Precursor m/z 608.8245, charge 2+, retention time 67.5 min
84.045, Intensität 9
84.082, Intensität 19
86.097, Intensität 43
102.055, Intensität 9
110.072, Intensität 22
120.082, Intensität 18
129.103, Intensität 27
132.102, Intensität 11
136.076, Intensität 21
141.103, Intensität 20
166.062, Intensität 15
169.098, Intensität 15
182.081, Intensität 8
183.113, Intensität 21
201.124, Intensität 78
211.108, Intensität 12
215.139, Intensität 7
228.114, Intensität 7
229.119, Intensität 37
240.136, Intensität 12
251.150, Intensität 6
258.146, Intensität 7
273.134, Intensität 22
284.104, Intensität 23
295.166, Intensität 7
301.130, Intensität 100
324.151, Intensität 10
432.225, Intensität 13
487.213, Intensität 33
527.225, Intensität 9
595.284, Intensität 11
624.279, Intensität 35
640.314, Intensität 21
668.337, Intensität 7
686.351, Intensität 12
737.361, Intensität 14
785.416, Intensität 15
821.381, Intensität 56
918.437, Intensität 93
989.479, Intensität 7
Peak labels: [(132.102, "y1 +I"), (301.130, "b2 +YH"), (487.213, "b3 +W"), (273.134, "a2"), (84.045, "immonium E-H2O"), (84.082, "immonium K-NH3"), (86.097, "immonium L/I"), (102.055, "immonium E"), (110.072, "immonium H"), (136.076, "immonium Y")]
Top hit: YHWLEKEVI
Probability correct: 0.45
Not ruled out: KGIPESMRGEL (0.15)
Different peptides fit this precursor.

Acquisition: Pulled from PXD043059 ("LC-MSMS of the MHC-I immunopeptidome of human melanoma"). Species of origin: Homo sapiens. Recorded for this sample: extract: MHC class I immunoprecipitated peptides. Enzyme: none (no digestion step). Mass spectrometer used: orbitrap.